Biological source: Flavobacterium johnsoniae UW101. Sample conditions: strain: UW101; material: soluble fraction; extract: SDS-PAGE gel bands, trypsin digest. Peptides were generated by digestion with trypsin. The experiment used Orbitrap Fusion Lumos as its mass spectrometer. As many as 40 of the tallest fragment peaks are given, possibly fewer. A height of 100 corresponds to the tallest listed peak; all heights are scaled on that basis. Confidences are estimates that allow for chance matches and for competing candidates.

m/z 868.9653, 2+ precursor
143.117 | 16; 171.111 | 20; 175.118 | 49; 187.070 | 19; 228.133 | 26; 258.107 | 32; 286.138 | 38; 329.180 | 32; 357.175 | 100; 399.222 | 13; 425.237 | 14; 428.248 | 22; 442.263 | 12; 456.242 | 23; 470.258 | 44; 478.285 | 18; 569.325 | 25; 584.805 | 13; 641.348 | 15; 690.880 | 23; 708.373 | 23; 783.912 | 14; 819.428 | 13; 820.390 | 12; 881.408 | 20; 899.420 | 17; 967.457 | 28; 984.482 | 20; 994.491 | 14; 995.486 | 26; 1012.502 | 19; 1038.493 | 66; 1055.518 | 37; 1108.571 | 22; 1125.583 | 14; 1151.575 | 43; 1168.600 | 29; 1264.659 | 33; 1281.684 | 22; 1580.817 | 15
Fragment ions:
143.12 → a2
171.11 → b2
175.12 → y1
187.07 → int(GE)
228.13 → b3
258.11 → int(AGE)
286.14 → int(GEV)
329.18 → a4
357.18 → b4
399.22 → int(GEVL)
428.25 → a5
456.24 → b5
478.29 → y3
569.33 → b6
584.81 → y9(2+)
641.35 → y10(2+)
690.88 → y11(2+)
708.37 → y5
783.91 → y13(2+)
819.43 → y14(2+)
820.39 → y6-NH3
967.46 → y7-NH3
984.48 → y7
1038.49 → y8-NH3
1055.52 → y8
1151.58 → y9-NH3
1168.60 → y9
1264.66 → y10-NH3
1281.68 → y10
Match: VAGEVLIAFETEFRR, probability 99%
Explained intensity: 79%
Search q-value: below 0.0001
From protein: Small ribosomal subunit protein bS6 (rpsF, A5FE77)
Neutral mass: 1735.916 Da
Stretches of unproven order: F9-E10, T11-E12, F13-R14